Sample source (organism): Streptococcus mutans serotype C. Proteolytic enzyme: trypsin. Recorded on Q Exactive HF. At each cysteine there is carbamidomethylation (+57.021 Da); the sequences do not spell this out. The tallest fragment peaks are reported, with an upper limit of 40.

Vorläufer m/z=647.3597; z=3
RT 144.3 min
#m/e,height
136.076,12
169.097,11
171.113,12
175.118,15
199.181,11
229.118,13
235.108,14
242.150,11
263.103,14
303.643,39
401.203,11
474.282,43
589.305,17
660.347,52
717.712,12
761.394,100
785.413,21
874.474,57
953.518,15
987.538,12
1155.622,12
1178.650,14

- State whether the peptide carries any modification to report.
  The answer is no.

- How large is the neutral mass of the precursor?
  With 1.00728 as the proton mass, (m/z − 1.00728) × 3 = 1939.057 Da.

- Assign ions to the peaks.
  175.12 = y_1, 474.28 = y_3, 589.31 = y_4, 660.35 = y_5, 761.39 = y_6, 874.47 = y_7, 171.11 = b_2, 242.15 = b_3, 785.41 = b_8, 953.52 = b_10, 169.10 = internal-AP, 229.12 = internal-VE, 401.20 = internal-LTAD

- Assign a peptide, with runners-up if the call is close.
  1) IGAVEMLAPALLTADLWR (99%)

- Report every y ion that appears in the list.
  y1, y3, y4, y5, y6 and y7.

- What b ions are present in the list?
  b2, b3, b8 and b10.

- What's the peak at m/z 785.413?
  It is b_8 at m/z 785.413: the first 8 residues (IGAVEMLA), charge 1+.

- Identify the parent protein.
  Proline--tRNA ligase (proS, Q8DSJ9), residues 64 to 81.